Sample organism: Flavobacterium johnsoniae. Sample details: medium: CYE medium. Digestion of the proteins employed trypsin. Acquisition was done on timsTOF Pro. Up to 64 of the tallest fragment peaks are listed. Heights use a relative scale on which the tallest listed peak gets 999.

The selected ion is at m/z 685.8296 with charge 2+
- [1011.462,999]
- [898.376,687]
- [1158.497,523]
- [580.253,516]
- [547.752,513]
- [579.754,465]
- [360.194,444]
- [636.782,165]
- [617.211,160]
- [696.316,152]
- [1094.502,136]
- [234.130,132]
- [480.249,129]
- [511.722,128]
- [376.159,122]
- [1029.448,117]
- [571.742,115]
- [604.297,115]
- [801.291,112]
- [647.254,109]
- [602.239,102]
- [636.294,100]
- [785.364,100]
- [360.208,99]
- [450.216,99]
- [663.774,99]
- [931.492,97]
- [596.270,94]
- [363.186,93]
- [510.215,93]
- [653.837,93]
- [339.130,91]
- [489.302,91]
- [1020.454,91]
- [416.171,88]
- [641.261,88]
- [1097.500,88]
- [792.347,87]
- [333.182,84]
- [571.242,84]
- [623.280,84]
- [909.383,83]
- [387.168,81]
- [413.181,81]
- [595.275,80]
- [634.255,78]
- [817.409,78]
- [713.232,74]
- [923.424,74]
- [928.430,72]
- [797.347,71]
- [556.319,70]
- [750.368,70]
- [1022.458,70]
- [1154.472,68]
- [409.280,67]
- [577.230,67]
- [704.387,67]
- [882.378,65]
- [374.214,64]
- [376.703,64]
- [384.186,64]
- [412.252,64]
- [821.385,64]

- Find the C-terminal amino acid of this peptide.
  K, that is, lysine.

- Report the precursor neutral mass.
  1369.645 Da. Working: subtract the proton mass 1.00728 from the m/z, then multiply by 2.

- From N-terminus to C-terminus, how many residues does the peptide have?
  It contains 12 residues.

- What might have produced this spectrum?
  VIM(ox)IDSTDFEGK [99%]

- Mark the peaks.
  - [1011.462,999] y9
- [898.376,687] y8
- [1158.497,523] y10
- [580.253,516] y10++ isotope
- [547.752,513] y10-CH4SO++
- [579.754,465] y10++
- [360.194,444] b3
- [636.782,165] unknown
- [617.211,160] unknown
- [696.316,152] y6
- [1094.502,136] y10-CH4SO
- [234.130,132] unknown
- [480.249,129] y4
- [511.722,128] unknown
- [376.159,122] unknown
- [1029.448,117] unknown
- [571.742,115] y10-NH3++ isotope
- [604.297,115] y11-CH4SO++
- [801.291,112] unknown
- [647.254,109] unknown
- [602.239,102] unknown
- [636.294,100] y11++
- [785.364,100] unknown
- [360.208,99] unknown
- [450.216,99] unknown
- [663.774,99] unknown
- [931.492,97] unknown
- [596.270,94] unknown
- [363.186,93] unknown
- [510.215,93] unknown
- [653.837,93] unknown
- [339.130,91] unknown
- [489.302,91] unknown
- [1020.454,91] b9-H2O
- [416.171,88] unknown
- [641.261,88] unknown
- [1097.500,88] unknown
- [792.347,87] unknown
- [333.182,84] y3
- [571.242,84] y10-NH3++
- [623.280,84] unknown
- [909.383,83] unknown
- [387.168,81] unknown
- [413.181,81] unknown
- [595.275,80] y5
- [634.255,78] unknown
- [817.409,78] unknown
- [713.232,74] unknown
- [923.424,74] unknown
- [928.430,72] unknown
- [797.347,71] unknown
- [556.319,70] unknown
- [750.368,70] unknown
- [1022.458,70] unknown
- [1154.472,68] unknown
- [409.280,67] b4-CH4SO
- [577.230,67] unknown
- [704.387,67] unknown
- [882.378,65] unknown
- [374.214,64] unknown
- [376.703,64] unknown
- [384.186,64] unknown
- [412.252,64] unknown
- [821.385,64] unknown